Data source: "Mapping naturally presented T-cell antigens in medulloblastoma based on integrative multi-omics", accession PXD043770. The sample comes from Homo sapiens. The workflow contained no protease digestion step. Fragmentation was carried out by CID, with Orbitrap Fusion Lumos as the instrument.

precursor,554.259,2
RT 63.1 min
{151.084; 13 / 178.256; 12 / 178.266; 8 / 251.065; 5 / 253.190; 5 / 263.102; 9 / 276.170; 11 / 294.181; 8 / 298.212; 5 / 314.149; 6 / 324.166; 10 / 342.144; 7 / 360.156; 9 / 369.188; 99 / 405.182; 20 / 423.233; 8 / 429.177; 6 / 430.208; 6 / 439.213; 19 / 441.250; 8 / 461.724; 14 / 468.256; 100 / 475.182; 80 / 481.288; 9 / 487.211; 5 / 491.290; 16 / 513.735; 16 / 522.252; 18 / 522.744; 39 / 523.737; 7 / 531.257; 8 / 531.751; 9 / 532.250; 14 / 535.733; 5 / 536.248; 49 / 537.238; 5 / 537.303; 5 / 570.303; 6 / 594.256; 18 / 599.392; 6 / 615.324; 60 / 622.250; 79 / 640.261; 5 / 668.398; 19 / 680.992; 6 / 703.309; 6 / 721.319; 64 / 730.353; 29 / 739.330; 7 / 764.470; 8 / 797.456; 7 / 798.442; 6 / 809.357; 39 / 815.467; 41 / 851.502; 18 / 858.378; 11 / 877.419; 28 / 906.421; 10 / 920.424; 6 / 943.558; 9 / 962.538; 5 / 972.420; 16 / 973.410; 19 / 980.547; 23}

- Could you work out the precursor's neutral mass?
  Neutral mass: 1106.503 Da; formula: (m/z − 1.00728) × 2.

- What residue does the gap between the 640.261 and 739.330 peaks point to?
  The observed gap, 99.069, agrees with the residue mass of valine (V), 99.068.

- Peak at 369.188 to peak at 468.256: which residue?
  For a gap of 99.068, the match is valine (V), with residue mass 99.068.

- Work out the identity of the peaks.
  FD internal (263.102), b(3)-H2O (360.156), y(3) (369.188), y(7)-H2O(2+) (430.208), y(7)(2+) (439.213), y(4) (468.256), b(4)-H2O (475.182), b(8)-NH3(2+) (487.211), y(5) (615.324), b(5)-H2O (622.250), b(5) (640.261), b(6)-H2O (721.319), y(6) (730.353), b(6) (739.330), b(7)-H2O (858.378), y(7) (877.419), b(8)-H2O (972.420), b(8)-NH3 (973.410)

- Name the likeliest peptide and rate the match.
  ETFDFVHNV
Assignment confidence: 99%